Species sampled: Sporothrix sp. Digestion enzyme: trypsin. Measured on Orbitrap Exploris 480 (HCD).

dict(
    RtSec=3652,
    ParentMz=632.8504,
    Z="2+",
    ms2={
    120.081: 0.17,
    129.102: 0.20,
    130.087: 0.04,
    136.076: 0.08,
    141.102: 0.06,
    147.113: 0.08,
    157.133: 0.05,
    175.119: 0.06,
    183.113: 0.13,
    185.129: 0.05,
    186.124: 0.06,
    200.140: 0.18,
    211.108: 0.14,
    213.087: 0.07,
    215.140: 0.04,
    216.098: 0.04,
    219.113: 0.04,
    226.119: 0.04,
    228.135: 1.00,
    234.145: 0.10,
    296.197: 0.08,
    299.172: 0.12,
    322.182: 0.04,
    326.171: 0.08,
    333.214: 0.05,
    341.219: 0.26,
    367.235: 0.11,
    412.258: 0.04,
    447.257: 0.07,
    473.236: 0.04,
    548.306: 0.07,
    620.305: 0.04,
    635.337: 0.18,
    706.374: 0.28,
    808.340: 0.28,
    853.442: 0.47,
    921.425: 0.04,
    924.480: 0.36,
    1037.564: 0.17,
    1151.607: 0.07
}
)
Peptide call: INLAFASTNVSK
Reliability: firm
Alternative assignments: none in contention
Modifications: none | Precursor mass error: +3.1 ppm | Cleavages seen: 11 of 11 | Protein: Potassium/sodium eff (cta3, A0ABP0ATV3) | Protein positions: 208-219 | Precursor neutral mass: 1263.686 Da | Order not shown by the fragments: none
Peak annotations: 120.081 (Imm-F), 129.102 (y1-H2O), 130.087 (y1-NH3), 147.113 (y1), 157.133 (int LA-CO), 185.129 (int LA), 200.140 (a2), 211.108 (b2-NH3), 216.098 (int TN), 219.113 (int AF), 228.135 (b2), 234.145 (y2), 299.172 (int NLA), 333.214 (y3), 341.219 (b3), 412.258 (b4), 447.257 (y4), 548.306 (y5), 635.337 (y6), 706.374 (y7), 853.442 (y8), 924.480 (y9), 1037.564 (y10), 1151.607 (y11)